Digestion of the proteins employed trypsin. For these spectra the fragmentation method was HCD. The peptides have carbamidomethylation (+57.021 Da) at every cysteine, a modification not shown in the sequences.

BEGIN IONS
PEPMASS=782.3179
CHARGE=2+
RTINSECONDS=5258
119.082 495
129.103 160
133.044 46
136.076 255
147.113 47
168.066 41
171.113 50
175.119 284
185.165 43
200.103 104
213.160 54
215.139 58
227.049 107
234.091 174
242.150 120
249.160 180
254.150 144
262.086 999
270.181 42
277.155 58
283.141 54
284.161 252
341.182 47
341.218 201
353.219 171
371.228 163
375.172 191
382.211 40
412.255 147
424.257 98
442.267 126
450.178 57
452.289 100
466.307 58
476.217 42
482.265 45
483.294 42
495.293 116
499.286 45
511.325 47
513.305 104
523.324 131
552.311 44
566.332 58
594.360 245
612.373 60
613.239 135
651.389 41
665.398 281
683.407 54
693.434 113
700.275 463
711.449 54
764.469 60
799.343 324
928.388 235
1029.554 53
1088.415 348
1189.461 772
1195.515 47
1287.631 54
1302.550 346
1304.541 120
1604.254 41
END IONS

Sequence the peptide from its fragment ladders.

The neutral mass is 1562.621 Da for the 2+ precursor at m/z 782.3179.

For the y series, read from the C-terminus and start from water plus a proton (19.018):
y1 175.119: +156.101 = R
y3 450.178: +275.059 = a gap that could be C(+57.02) + D
y4 613.239: +163.061 = Y
y5 700.275: +87.036 = S
y6 799.343: +99.068 = V
y7 928.388: +129.045 = E
y8 1088.415: +160.027 = C(+57.02)
y9 1189.461: +101.046 = T
y10 1302.550: +113.089 = L/I
From the last y ion to the whole peptide (MH+): 261.08 = a gap that could be C(+57.02) + T, or M(+15.99) + N

b series, N-terminal end first, starting from the mass of a proton (1.007):
b2 262.086: +261.079 = a gap that could be C(+57.02) + T, or M(+15.99) + N
b3 375.172: +113.086 = L/I
b4 476.217: +101.045 = T

The steps fix (261.079 Da)LTCEVSY(275.059 Da)R, where a mass stands for residues that they leave open. L stands for leucine or isoleucine, which have the same mass.

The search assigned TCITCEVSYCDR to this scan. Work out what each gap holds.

261.079 Da is TC[Carbamidomethyl], whose residues add up to 261.078.
275.059 Da is C[Carbamidomethyl]D, whose residues add up to 275.058.
Peptide mass: 1562.616 Da (calculated).

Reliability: 0.99
Peak labels: 133.044 = C(cam) immonium, 136.076 = Y immonium, 175.119 = y(1)+, 215.139 = int IT, 234.091 = a(2)+, 262.086 = b(2)+, 375.172 = b(3)+, 450.178 = y(3)+, 476.217 = b(4)+, 613.239 = y(4)+, 700.275 = y(5)+, 799.343 = y(6)+, 928.388 = y(7)+, 1088.415 = y(8)+, 1189.461 = y(9)+, 1302.550 = y(10)+